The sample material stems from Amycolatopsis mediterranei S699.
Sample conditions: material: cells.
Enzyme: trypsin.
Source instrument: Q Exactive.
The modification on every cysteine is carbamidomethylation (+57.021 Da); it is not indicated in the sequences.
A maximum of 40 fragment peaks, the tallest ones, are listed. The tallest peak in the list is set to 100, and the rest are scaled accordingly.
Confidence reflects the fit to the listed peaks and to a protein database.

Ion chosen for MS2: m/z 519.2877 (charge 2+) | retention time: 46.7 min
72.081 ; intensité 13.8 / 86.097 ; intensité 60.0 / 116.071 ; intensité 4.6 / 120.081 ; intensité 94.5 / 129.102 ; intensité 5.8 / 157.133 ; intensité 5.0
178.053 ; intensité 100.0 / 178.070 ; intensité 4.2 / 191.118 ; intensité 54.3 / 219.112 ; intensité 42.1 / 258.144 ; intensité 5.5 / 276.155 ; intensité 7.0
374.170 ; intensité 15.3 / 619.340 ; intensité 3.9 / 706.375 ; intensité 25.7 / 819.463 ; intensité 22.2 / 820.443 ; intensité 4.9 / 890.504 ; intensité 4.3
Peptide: FAISVPFEK (0.99)
Modified residues: none | Molecular formula: C51H76N10O13 | Theoretical neutral mass: 1036.5593 Da | Precursor mass error: +1.5 ppm | Intensity explained: 75% | Bonds covered: 5 of 8 | Protein match: Pyruvate dehydrogenase E1 component subunit alpha (RAM_38900, A0A9R0P4T5) | Residues: 195-203
Fragment assignments: Imm-V at 72.081; Imm-L/I at 86.097; Imm-F at 120.081; y1-H2O at 129.102; a2 at 191.118; b2 at 219.112; y2-H2O at 258.144; y2 at 276.155; int(PFE) at 374.170; y5 at 619.340; y6 at 706.375; y7 at 819.463; y8 at 890.504